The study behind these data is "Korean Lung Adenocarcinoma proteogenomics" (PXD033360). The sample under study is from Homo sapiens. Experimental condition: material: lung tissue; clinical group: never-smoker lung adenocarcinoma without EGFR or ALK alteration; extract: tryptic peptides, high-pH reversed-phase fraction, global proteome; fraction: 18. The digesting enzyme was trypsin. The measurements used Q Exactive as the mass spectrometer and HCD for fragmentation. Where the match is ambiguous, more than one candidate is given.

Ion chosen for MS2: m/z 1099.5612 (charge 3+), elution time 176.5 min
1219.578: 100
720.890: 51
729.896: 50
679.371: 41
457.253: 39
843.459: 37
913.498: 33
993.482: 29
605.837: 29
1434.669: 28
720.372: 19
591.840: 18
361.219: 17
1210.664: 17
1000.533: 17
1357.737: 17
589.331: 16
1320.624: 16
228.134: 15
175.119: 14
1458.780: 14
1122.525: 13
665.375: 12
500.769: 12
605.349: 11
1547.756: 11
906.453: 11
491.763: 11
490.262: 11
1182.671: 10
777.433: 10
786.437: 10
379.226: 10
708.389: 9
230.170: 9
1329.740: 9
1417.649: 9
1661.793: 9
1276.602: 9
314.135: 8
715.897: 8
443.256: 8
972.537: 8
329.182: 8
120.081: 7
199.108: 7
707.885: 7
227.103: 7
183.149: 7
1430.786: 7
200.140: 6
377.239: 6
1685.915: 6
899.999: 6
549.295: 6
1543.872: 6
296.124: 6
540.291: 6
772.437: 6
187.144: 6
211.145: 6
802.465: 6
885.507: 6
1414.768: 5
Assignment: [TMT6plex]-FLDM[Oxidation]PQSPLFTLNLNTPESWMVESVR, almost certain
Theoretical neutral mass: 3295.6460 Da; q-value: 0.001; From protein: UDP-glucose:glycoprotein glucosyltransferase 1 (UGGT1, Q9NYU2); Residues: 1061-1086; Precursor neutral mass: 3295.662 Da; Order not fixed by the main ion series: L2-D3, M4-L12, S24-V25
Peak assignments: 175.119 y1, 361.219 y3, 490.262 y4, 589.331 y5, 720.372 y6, 906.453 y7, 993.482 y8, 1122.525 y9, 1219.578 y10, 1320.624 y11, 1434.669 y12, 1547.756 y13, 1661.793 y14, 377.239 b1, 605.349 b3, 1417.649 y12-NH3, 913.498 b6-CH4SO, 1000.533 b7-CH4SO, 1210.664 b9-CH4SO, 1357.737 b10-CH4SO, 1458.780 b11-CH4SO, 1685.915 b13-CH4SO, 296.124 internal PES-H2O, 314.135 internal PES, 329.182 internal TLN, 120.081 imm. F, 230.170 tag ion